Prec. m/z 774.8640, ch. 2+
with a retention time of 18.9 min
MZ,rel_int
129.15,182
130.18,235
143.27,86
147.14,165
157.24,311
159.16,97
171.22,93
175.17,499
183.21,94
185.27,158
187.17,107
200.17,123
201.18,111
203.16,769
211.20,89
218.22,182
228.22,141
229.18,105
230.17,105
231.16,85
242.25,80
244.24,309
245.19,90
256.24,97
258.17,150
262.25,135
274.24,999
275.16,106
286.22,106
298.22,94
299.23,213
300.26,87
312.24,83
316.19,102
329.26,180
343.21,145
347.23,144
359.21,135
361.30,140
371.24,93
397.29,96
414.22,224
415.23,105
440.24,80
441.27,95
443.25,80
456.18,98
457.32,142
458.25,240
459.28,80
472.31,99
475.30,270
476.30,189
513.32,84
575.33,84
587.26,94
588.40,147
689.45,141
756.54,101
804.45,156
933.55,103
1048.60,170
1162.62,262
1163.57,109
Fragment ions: 274.24 = b3 | 203.16 = b2 | 175.17 = a2 | 475.30 = y4 | 1162.62 = y10 | 458.25 = y4-NH3 or y8-H2O^2 | 130.18 = y1-NH3 | 218.22 = y2 | 129.15 = y1-H2O | 329.26 = y3-H2O | 1048.60 = y9 | 147.14 = y1 | 804.45 = y7 | 588.40 = y5 | 347.23 = y3 | 457.32 = y4-H2O | 689.45 = y6 | 359.21 = a4 | 200.17 = y2-H2O | 1163.57 = y10 M+1 | 933.55 = y8 | 256.24 = b3-H2O
Rank 1: MAALNDEDTIQEAK (prob. 99%)
Modifications: none; Molecular formula: C63H105N17O26S; Theoretical neutral mass: 1547.7137 Da; Precursor mass error: -0.2 ppm; Backbone bonds with an ion: 12 of 13; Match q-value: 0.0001; From protein: Aminopeptidase (410769, A0A7M7R8B2); Species: Apis mellifera; Observed mass: 1547.713 Da

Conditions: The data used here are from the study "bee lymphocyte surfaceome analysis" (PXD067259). organism=Apis mellifera. Recorded for this sample: material: hemocytes; extract: cell-surface tryptic shaving peptides. Proteolysis was carried out with trypsin. The mass spectrometer used was Orbitrap Exploris 240, with HCD as the fragmentation method. Low-resolution MS/MS; allow 0.5 m/z on fragment masses.